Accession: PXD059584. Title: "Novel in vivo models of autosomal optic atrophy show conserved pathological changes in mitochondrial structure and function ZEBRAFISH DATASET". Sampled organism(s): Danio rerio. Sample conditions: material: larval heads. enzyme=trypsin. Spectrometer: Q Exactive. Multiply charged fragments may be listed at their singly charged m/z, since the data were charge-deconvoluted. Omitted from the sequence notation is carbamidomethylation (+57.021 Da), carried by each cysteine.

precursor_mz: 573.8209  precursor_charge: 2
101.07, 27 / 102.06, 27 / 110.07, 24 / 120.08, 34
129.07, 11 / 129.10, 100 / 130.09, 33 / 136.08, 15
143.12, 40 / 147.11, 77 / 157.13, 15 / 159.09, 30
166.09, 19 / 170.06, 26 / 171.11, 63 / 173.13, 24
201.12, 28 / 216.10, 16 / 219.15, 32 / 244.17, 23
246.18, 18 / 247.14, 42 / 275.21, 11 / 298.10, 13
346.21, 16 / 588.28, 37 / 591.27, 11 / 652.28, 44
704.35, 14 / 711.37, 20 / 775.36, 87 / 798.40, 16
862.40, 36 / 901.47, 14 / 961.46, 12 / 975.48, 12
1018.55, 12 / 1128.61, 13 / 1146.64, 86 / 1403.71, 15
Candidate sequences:
- KGSTEVLGEVK, 90%
Modified residues: none
Backbone bonds with an ion: 3 of 10
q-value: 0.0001
Protein match: Sodium/potassium-transporting ATPase subunit beta (atp1b4, E7F9R1)
Location: 264-274
Precursor neutral mass: 1145.627 Da
Order taken from the database: G2-E9
Fragment annotation:
- imm(E), 102.06
- y1-H2O, 129.10
- y1-NH3, 130.09
- y1, 147.11
- y2, 246.18
- b9, 901.47
- y10, 1018.55
- parent, 1146.64